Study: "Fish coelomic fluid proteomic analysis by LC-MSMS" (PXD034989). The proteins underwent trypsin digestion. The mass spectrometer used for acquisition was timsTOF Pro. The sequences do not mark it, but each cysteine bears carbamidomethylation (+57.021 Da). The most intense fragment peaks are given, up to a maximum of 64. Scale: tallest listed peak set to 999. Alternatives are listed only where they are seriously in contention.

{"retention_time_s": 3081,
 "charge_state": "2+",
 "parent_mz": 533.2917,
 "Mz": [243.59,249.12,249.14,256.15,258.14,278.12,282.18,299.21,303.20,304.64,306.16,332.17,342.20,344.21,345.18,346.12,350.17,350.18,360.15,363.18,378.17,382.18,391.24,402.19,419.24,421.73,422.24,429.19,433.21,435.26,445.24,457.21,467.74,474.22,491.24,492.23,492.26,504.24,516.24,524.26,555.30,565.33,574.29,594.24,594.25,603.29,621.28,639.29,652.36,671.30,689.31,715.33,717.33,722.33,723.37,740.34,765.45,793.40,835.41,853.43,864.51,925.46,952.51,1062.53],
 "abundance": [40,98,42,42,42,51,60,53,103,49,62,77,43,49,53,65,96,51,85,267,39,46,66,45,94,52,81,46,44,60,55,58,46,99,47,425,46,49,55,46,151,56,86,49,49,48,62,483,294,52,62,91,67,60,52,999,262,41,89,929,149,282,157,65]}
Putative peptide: LVITFETDK (very high)
Mods: none
Formula: C49H80N10O16
Precursor error: -6.1 ppm
Share of listed intensity explained: 49%
Source protein: Sex hormone-binding globulin (shbg, A0A8C9ZC22)
Position in protein: 302-310
Order not shown by the fragments: L1-V2, T7-K9
Peaks accounted for: 249.12 is internal TF; 345.18 is y3-H2O; 346.12 is internal ETD; 363.18 is y3; 467.74 is y8-H2O²⁺; 474.22 is y4-H2O; 492.23 is y4; 621.28 is y5-H2O; 639.29 is y5; 722.33 is y6-H2O; 740.34 is y6; 835.41 is y7-H2O; 853.43 is y7
Further peaks fit a co-eluting peptide: TTVISYVVGK, 2+, precursor 533.81. Ions: 303.20 is y3; 565.33 is y5; 652.36 is y6; 765.45 is y7; 864.51 is y8